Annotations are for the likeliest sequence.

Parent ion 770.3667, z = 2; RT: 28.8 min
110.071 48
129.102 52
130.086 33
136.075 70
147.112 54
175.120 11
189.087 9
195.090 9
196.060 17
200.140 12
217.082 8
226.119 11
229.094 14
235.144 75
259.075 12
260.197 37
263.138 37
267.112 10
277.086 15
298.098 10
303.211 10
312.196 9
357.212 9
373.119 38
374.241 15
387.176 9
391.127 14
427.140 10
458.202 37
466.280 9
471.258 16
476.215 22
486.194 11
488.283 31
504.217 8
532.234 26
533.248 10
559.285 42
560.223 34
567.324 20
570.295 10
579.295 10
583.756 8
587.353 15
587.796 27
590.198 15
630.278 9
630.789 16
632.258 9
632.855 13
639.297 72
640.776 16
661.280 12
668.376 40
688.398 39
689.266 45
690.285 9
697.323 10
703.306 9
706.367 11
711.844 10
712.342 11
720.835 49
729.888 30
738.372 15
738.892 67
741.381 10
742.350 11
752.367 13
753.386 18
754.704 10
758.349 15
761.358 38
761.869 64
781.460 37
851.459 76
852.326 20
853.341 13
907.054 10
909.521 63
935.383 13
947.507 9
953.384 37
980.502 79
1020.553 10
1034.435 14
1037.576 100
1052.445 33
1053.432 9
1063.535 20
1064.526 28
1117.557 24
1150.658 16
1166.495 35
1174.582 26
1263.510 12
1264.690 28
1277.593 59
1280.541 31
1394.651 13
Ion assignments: 110.071: Imm-H; 129.102: y1-18; 130.086: y1-17; 136.075: Imm-Y; 147.112: y1; 229.094: NN internal; 235.144: a2; 260.197: y2; 263.138: b2; 298.098: CGH internal; 357.212: y3-17; 374.241: y3; 427.140: CGHE internal; 471.258: y4-17; 488.283: y4; 532.234: a5; 559.285: y9^2; 560.223: b5; 583.756: b10^2; 587.353: y5; 587.796: y10^2; 630.789: y11-17^2; 632.258: b11-17^2; 639.297: y11^2; 640.776: b11^2; 661.280: a6; 688.398: y6; 689.266: b6; 697.323: b12^2; 720.835: y12^2; 761.358: p-18^2; 851.459: y7; 852.326: b7; 935.383: b8-18; 953.384: b8; 980.502: y8; 1034.435: b9-18; 1052.445: b9; 1117.557: y9; 1166.495: b10; 1174.582: y10; 1263.510: b11-17; 1277.593: y11; 1280.541: b11
Potential peptides:
1. VYCGHEYTVNNLK, 99%
Share of listed intensity explained: 57%
Backbone bonds with an ion: 12 of 12
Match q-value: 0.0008
Protein: Hydroxyacylglutathione hydrolase, mitochondrial (Hagh, Q99KB8)
Residues: 218-230
Stretches of unproven order: none

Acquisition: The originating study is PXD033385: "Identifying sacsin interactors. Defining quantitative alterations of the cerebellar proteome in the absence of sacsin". Species in the dataset: Homo sapiens and Mus musculus. Experimental condition: strain: C57BL/6; material: cerebellum; genotype: wild type; extract: whole tissue lysate (8 M urea); method: Orbitrap Exploris 480. The digesting enzyme was trypsin. Fragment ions were generated by HCD.